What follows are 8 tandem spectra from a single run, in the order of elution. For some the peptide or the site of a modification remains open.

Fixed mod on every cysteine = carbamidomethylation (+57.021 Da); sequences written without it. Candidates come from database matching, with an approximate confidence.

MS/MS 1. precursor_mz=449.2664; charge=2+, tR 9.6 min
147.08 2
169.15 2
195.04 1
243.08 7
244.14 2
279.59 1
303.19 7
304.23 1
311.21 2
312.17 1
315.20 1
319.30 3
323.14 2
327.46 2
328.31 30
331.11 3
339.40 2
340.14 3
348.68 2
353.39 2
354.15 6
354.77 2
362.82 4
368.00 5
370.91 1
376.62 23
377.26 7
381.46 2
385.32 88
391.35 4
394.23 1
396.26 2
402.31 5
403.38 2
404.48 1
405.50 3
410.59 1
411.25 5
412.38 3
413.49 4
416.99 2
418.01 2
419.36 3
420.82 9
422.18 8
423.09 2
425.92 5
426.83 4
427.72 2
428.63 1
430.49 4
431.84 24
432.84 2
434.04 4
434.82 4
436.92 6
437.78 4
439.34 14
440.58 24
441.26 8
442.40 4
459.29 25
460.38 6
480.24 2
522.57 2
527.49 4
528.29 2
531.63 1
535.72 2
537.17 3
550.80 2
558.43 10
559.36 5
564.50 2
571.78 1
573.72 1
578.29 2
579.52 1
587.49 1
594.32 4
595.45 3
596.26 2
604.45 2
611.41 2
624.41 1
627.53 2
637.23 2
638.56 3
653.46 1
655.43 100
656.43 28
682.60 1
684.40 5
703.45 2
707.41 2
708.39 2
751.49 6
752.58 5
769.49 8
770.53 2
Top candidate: GANPVGVRK 0.99
Peak identities:
- 655.43: y6
- 385.32: y7^2+ or y3-17
- 328.31: y6^2+
- 656.43: y6 iso1
- 459.29: y4
- 440.58: prec-18^2+
- 439.34: b5
- 558.43: y5
- 420.82: y8^2+
- 422.18: b5-17
- 769.49: y7
- 243.08: b3
- 303.19: y2
- 751.49: b8
- 460.38: y4 iso1
- 402.31: y3
- 340.14: b4
- 323.14: b4-17
- 770.53: y7 iso1
- 423.09: b5-17 iso1
- 403.38: y3 iso1

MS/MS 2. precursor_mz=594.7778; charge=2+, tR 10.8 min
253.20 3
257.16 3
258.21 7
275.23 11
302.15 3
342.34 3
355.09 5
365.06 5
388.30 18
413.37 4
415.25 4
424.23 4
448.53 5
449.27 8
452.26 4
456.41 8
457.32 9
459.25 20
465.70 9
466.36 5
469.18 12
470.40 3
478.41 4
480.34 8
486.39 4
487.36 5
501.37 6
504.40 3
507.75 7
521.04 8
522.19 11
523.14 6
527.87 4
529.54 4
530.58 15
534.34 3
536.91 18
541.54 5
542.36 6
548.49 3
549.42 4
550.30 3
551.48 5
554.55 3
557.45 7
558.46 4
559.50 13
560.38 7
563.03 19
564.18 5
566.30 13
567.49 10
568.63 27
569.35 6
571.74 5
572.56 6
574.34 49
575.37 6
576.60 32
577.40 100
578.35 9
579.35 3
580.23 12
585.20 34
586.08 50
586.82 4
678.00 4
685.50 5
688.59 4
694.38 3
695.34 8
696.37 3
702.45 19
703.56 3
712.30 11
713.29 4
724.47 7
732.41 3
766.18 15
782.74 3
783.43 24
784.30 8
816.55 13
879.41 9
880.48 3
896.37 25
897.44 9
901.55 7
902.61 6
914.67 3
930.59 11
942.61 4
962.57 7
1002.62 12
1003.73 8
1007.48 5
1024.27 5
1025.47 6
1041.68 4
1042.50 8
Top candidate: EENNQDALQK 0.99
Peak identities:
- 586.08: prec-18^2+
- 574.34: y5
- 896.37: b8-18
- 783.43: b7-18
- 459.25: y4 or a4
- 702.45: y6
- 388.30: y3
- 530.58: y9^2+
- 816.55: y7
- 469.18: b4-18
- 930.59: y8
- 712.30: b6-18
- 275.23: y2
- 465.70: y8^2+
- 258.21: y2-17
- 575.37: y5 iso1
- 1025.47: b9-17
- 355.09: b3-18
- 703.56: y6 iso1

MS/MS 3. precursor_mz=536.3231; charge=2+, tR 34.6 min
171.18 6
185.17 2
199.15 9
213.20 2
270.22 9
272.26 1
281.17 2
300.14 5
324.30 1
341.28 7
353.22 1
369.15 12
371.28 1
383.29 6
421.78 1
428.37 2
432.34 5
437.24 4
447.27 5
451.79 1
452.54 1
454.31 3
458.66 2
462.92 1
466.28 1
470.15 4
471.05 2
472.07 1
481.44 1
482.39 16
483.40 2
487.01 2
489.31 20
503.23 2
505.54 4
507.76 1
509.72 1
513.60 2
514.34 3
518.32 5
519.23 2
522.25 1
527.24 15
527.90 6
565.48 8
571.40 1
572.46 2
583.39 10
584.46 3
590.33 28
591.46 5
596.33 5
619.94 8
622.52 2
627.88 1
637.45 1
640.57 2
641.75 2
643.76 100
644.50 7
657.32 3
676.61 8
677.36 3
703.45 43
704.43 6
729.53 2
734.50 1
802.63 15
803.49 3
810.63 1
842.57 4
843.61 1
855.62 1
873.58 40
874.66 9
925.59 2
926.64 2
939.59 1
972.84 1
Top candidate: VVAVLTGN[+0.9840]GLK 0.95
Peak identities:
- 703.45: y7
- 873.58: y9
- 590.33: y6
- 489.31: y5
- 482.39: b5
- 802.63: y8
- 527.24: prec-18^2+
- 369.15: b4
- 583.39: b6
- 270.22: b3
- 199.15: b2
- 874.66: y9 iso1
- 565.48: b6-18
- 341.28: a4
- 704.43: y7 iso1
- 171.18: a2
- 432.34: y4
- 591.46: y6 iso1
- 300.14: y3-17
- 584.46: b6 iso1
- 803.49: y8 iso1
- 640.57: b7
- 622.52: b7-18
- 483.40: b5 iso1

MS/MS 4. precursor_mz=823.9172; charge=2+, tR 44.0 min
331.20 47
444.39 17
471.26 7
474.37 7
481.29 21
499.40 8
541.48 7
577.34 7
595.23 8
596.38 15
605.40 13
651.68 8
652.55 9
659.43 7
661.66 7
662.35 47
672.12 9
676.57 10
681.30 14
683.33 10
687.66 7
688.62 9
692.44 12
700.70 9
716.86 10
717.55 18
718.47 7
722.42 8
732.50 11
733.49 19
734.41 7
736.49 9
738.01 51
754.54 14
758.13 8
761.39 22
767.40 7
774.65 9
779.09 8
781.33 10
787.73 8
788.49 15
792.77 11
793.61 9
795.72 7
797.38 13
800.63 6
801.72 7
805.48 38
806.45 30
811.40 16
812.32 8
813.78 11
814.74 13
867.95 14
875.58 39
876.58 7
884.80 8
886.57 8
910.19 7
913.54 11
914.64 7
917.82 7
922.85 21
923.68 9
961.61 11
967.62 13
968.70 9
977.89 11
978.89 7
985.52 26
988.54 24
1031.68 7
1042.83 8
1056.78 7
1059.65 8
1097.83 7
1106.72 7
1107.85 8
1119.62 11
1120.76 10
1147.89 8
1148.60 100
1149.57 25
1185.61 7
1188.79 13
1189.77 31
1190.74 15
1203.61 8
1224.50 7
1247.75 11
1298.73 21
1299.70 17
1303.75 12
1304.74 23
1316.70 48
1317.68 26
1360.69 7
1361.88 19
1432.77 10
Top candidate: not identified

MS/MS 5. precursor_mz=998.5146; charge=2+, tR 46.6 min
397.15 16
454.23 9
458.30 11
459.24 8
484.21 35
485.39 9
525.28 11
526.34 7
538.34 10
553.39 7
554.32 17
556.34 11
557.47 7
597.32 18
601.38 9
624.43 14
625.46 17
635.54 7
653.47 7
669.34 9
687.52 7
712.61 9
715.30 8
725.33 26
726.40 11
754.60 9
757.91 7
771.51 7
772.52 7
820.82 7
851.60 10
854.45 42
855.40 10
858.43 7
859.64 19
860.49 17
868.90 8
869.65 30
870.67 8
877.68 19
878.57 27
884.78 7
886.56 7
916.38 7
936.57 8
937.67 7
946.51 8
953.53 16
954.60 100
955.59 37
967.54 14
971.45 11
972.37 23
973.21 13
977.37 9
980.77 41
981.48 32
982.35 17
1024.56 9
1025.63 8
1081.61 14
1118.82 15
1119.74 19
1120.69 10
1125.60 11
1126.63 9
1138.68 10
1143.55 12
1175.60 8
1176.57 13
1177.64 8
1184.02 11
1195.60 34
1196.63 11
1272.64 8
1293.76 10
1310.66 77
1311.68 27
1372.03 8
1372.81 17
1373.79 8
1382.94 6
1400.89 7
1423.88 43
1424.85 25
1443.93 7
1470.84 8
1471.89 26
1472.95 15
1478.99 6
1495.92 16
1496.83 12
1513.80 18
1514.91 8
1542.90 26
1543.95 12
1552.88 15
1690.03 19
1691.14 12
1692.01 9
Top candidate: ARLMQEEIFGPVVAFCK picked at isotope +1 0.80 or ARLMQ[+0.9840]EEIFGPVVAFCK 0.20
Peak identities, taking the likeliest candidate:
- 877.68: y8
- 624.43: y5
- 971.45: b8
- 525.28: y4
- 1024.56: y9
- 454.23: y3 or b4-18
- 1272.64: b11
- 1175.60: b10
- 1470.84: b13
- 858.43: b7
- 771.51: b14^2+
- 884.78: y15^2+

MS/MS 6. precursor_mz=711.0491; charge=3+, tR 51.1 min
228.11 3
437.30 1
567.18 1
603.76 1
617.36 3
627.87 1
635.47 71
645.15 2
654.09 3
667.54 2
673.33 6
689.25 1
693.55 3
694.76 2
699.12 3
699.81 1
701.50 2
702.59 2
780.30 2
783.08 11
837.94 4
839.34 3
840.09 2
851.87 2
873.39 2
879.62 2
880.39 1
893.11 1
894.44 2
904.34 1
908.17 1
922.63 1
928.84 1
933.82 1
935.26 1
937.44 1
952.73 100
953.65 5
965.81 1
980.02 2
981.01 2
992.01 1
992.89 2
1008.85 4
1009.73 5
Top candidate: INPEIPVDLVIDHSVQ[+0.9840]VDK 0.80 or something unlisted 0.20
Peak identities:
- 952.73: y17^2+
- 635.47: y17^3+
- 783.08: y14^2+
- 1009.73: y18^2+
- 839.34: y15^2+
- 228.11: b2

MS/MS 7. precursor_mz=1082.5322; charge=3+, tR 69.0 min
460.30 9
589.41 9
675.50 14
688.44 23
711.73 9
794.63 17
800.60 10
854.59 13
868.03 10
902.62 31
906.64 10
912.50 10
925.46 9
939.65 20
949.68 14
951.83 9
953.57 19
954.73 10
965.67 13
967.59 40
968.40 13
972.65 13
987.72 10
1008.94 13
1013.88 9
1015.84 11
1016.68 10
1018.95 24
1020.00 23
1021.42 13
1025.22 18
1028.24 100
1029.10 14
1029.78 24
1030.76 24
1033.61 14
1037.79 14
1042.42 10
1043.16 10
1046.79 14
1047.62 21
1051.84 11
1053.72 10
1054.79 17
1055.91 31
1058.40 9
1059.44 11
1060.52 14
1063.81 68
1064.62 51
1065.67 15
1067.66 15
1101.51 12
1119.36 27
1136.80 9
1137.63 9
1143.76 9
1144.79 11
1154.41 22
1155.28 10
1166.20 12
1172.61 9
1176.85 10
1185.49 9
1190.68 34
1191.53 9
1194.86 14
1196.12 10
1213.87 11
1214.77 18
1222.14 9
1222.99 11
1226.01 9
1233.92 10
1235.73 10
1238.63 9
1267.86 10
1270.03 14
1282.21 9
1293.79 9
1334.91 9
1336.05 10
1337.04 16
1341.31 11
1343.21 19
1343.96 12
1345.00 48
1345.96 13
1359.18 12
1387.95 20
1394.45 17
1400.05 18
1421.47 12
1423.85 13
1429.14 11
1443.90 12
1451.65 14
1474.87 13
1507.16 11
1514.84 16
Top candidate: GLN[+0.9840]TAVGDEGGFAPNLGSN[+0.9840]EEALQTIVEAIEK 0.75 or GLN[+0.9840]TAVGDEGGFAPN[+0.9840]LGSNEEALQTIVEAIEK 0.20
Peak identities, taking the likeliest candidate:
- 1028.24: y19^2+
- 1063.81: y20^2+
- 1345.00: y26^2+
- 1190.68: b13
- 902.62: y8
- 688.44: y6
- 1214.77: y11
- 1514.84: b16
- 1194.86: y23^2+
- 1101.51: b12-18
- 1166.20: y22^2+
- 1343.96: y12
- 1137.63: y21^2+
- 1143.76: y10
- 589.41: y5
- 460.30: y4
- 1172.61: b24^2+ or b13-18
- 1191.53: b13 iso1

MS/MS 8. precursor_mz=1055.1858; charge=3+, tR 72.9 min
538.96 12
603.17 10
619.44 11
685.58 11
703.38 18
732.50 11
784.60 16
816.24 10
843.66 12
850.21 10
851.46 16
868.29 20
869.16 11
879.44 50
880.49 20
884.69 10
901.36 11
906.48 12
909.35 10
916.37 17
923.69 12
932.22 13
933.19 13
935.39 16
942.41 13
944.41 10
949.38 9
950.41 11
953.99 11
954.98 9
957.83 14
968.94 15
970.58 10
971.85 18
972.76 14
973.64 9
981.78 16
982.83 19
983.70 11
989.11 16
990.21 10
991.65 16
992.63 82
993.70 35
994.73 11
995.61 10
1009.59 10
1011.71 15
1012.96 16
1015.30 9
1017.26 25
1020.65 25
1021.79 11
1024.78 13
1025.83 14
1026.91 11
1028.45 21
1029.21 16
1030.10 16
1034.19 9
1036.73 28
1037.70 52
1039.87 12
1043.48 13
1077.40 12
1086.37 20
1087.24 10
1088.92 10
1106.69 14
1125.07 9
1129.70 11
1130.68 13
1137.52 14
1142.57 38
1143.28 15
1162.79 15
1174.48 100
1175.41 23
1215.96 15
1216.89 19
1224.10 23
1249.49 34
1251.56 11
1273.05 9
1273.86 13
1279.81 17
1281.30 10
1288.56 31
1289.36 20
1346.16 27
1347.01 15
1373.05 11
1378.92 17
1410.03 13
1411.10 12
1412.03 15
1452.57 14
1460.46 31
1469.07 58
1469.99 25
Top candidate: LIDMDEVGQEAVQ[+0.9840]RAEESGIIFIDEIDK 0.65 or LIDMDEVGQ[+0.9840]EAVQRAEESGIIFIDEIDK 0.20 or something unlisted 0.15
Peak identities, taking the likeliest candidate:
- 1174.48: y21^2+
- 992.63: y8
- 1469.07: y26^2+
- 879.44: y7
- 993.70: y8 iso1
- 1249.49: y11
- 1288.56: y23^2+
- 1346.16: y24^2+
- 1224.10: y22^2+
- 880.49: y7 iso1
- 868.29: y15^2+
- 1216.89: b22^2+
- 1030.10: b19^2+
- 1162.79: y10
- 1143.28: b21^2+
- 732.50: y6
- 619.44: y5
- 816.24: b7

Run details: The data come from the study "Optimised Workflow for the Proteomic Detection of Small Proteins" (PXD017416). Species of origin: Bacillus subtilis subsp. subtilis str. 168. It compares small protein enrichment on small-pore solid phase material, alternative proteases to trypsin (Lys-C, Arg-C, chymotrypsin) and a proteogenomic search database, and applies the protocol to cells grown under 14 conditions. The enzyme used for digestion was trypsin. Method used for fragmentation: CID. Expect fragment mass errors of up to 0.5 m/z.